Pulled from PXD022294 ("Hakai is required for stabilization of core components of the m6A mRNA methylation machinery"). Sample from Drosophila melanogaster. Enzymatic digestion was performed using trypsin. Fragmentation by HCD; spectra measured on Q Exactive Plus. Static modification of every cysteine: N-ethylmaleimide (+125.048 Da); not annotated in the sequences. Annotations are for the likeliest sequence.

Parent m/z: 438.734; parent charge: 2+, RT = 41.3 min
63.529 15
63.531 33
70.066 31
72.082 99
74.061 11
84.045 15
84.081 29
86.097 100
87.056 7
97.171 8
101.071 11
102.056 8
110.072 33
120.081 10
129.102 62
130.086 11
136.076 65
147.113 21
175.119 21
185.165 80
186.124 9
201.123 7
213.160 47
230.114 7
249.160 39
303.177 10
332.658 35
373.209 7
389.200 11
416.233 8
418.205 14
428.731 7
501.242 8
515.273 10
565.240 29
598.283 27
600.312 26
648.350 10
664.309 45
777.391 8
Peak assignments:
175.119,y1 +R
303.177,y3 +AG
418.205,y4 +D
565.240,y5 +M[+15.9949]
664.309,y6 +V
332.658,y6 2+
777.391,y7 +L
389.200,y7 2+
213.160,b2 +VL
501.242,y5-CH4SO
600.312,y6-CH4SO
185.165,a2
72.082,imm(V)
86.097,imm(L/I)
Candidate: VLVM[+15.9949]DAGR
Certainty: 0.99
Molecular formula: C36H65N11O12S | Monoisotopic mass: 875.4535 Da | Matched intensity: 52% | Bond coverage: 6 of 7 | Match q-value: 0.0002 | Precursor neutral mass: 875.453 Da | Order not fixed by the main ion series: A6-G7